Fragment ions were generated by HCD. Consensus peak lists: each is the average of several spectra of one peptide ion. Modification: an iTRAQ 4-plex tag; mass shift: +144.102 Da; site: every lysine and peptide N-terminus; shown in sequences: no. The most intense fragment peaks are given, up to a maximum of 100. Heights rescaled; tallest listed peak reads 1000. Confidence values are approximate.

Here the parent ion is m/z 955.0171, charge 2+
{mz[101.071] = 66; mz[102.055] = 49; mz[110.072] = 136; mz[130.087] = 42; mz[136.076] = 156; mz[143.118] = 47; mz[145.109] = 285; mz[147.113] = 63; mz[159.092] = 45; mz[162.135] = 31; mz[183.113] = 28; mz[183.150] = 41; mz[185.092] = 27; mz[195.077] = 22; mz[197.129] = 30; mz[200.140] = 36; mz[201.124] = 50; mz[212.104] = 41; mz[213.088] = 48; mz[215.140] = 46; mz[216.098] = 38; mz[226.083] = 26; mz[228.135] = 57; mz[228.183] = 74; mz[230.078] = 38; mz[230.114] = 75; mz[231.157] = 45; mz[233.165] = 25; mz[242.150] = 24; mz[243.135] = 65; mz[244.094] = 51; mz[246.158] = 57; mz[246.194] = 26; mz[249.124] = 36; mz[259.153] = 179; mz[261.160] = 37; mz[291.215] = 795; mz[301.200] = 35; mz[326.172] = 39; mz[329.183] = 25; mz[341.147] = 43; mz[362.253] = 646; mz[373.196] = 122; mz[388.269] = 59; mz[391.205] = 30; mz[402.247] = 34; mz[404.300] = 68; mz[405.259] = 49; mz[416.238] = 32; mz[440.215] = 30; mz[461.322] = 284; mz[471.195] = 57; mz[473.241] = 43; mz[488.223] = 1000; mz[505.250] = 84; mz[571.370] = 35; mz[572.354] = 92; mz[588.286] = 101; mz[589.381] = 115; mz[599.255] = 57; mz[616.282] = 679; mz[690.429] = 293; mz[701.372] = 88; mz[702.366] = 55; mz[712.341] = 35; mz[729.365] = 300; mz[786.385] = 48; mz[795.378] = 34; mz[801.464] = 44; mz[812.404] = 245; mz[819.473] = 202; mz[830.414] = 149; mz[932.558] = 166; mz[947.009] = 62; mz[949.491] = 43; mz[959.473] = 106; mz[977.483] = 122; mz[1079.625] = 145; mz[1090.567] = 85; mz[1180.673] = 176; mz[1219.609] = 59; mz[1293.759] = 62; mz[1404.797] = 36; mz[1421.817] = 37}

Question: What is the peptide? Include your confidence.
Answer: NNDQLTFLETQVAK, 99%

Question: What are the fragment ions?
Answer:
* 101.07 = immonium Q
* 102.06 = immonium E
* 145.11 = cleaved tag
* 197.13 = internal LT-H2O
* 200.14 = internal QV-CO
* 212.10 = internal TQ-H2O
* 215.14 = internal LT
* 216.10 = internal DQ-CO
* 228.14 = internal QV
* 230.08 = internal ND
* 230.11 = internal TQ
* 231.16 = a1
* 233.17 = internal FL-CO
* 242.15 = internal QL
* 243.14 = internal LE
* 244.09 = internal DQ
* 249.12 = internal TF
* 259.15 = b1
* 261.16 = internal FL
* 291.22 = y1
* 329.18 = internal TQV
* 362.25 = y2
* 373.20 = b2
* 461.32 = y3
* 471.20 = b3-NH3
* 488.22 = b3
* 571.37 = y4-H2O
* 572.35 = y4-NH3
* 588.29 = a4
* 589.38 = y4
* 599.26 = b4-NH3
* 616.28 = b4
* 690.43 = y5
* 701.37 = a5
* 702.37 = a5+i
* 712.34 = b5-NH3
* 729.37 = b5
* 801.46 = y6-H2O
* 812.40 = b6-H2O
* 819.47 = y6
* 830.41 = b6
* 932.56 = y7
* 949.49 = a7
* 959.47 = b7-H2O
* 977.48 = b7
* 1079.63 = y8
* 1090.57 = b8
* 1180.67 = y9
* 1219.61 = b9
* 1293.76 = y10
* 1404.80 = y11-NH3
* 1421.82 = y11

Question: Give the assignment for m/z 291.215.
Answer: m/z 291.215 = y1; the last residue (K), charge 1+.

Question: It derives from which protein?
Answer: High molecular weight rhoptry protein 2 (RhopH2, C0H571), residues 588 to 601.